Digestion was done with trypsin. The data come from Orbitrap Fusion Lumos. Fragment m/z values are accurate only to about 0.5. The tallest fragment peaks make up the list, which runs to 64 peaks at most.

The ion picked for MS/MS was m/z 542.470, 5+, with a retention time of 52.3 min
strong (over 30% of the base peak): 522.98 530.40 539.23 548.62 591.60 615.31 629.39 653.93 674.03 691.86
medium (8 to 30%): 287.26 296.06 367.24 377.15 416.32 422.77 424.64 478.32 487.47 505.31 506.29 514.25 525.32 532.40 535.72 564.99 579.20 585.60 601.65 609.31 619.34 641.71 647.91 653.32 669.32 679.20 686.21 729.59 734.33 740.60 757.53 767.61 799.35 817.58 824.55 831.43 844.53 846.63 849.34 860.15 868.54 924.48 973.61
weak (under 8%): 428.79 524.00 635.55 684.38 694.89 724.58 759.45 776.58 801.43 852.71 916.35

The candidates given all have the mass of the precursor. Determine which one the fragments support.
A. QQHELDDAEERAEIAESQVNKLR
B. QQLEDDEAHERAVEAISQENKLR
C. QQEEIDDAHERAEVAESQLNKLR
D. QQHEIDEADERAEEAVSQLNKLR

A = QQHELDDAEERAEIAESQVNKLR. How many b and y ions does each candidate match? 21 for A, 10 for B, 10 for C and 14 for D.

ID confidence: 99%
Labelled peaks:
mz,ion
416.32,y3
530.40,y4
629.39,y5
757.53,y6
844.53,y7
422.77,y7++
973.61,y8
487.47,y8++
522.98,y9++
548.62,y14+++
591.60,y15+++
615.31,y16+++
691.86,y18+++
776.58,b13++
868.54,b15++
377.15,b3-NH3
619.34,b5-NH3
734.33,b6-NH3
849.34,b7-NH3
539.23,p-H2O^5